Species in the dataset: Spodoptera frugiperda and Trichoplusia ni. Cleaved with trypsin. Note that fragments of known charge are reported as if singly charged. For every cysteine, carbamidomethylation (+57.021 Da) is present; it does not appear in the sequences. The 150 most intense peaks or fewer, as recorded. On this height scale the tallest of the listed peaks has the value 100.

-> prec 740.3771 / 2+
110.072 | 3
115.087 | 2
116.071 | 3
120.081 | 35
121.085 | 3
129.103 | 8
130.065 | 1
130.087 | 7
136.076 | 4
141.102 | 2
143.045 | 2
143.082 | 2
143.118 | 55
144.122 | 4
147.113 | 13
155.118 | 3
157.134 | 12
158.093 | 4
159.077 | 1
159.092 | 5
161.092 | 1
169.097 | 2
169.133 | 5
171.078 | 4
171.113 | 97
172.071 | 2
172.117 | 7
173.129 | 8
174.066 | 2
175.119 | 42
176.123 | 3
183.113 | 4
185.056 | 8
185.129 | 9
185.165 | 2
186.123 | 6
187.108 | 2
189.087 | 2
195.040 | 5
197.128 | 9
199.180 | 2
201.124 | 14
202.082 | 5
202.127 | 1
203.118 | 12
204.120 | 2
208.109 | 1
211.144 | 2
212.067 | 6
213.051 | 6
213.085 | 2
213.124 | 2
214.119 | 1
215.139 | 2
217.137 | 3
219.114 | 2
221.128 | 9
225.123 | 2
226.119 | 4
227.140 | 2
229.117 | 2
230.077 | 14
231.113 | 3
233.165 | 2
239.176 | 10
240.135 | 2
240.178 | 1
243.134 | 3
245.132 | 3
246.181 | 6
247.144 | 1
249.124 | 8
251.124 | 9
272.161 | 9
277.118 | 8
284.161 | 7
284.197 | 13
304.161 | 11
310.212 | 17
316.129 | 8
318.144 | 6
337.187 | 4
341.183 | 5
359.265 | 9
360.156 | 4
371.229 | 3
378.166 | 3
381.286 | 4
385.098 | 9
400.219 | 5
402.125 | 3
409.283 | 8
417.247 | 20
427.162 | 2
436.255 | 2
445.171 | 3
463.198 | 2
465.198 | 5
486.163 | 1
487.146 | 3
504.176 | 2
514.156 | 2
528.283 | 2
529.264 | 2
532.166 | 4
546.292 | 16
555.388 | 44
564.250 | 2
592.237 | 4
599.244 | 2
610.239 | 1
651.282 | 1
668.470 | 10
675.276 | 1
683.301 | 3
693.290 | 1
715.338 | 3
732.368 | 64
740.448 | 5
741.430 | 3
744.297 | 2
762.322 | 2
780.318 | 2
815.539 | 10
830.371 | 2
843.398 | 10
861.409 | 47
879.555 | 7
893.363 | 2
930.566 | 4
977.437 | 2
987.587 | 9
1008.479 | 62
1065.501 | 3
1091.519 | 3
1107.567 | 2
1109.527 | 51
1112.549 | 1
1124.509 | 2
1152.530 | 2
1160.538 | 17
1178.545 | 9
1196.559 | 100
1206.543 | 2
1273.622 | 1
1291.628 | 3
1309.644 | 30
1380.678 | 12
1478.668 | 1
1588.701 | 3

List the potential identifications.
VALSTFEWEIER (prob. 99%)

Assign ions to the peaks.
175.119 y1, 304.161 y2, 417.247 y3, 546.292 y4, 732.368 y5, 861.409 y6, 1008.479 y7, 1109.527 y8, 1196.559 y9, 1309.644 y10, 1380.678 y11, 171.113 b2, 284.197 b3, 371.229 b4, 158.093 y1-NH3, 400.219 y3-NH3, 528.283 y4-H2O, 529.264 y4-NH3, 715.338 y5-NH3, 843.398 y6-H2O, 1091.519 y8-H2O, 1178.545 y9-H2O, 1291.628 y10-H2O, 143.118 a2, 157.134 int AL-CO, 161.092 int ST-CO, 171.078 int ST-H2O, 173.129 int LS-CO, 183.113 int LS-H2O, 185.129 int AL, 189.087 int ST, 201.124 int LS, 215.139 int EI-CO, 221.128 int TF-CO, 225.123 int EI-H2O, 231.113 int TF-H2O, 243.134 int EI, 249.124 int TF, 272.161 int ALS, 277.118 int FE, 316.129 int EW, 360.156 int TFE-H2O, 378.166 int TFE, 427.162 int EWE-H2O, 445.171 int EWE, 463.198 int FEW, 465.198 int STFE, 564.250 int TFEW, 592.237 int FEWE, 120.081 Imm-F, 159.092 Imm-W, 121.085 Imm-F 13C, 144.122 a2 13C, 172.117 b2 13C, 176.123 y1 13C, 202.127 int LS 13C

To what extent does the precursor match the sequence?
The expected m/z is 740.3775, making the error -0.6 ppm.

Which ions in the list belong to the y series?
y1, y2, y3, y4, y5, y6, y7, y8, y9, y10 and y11.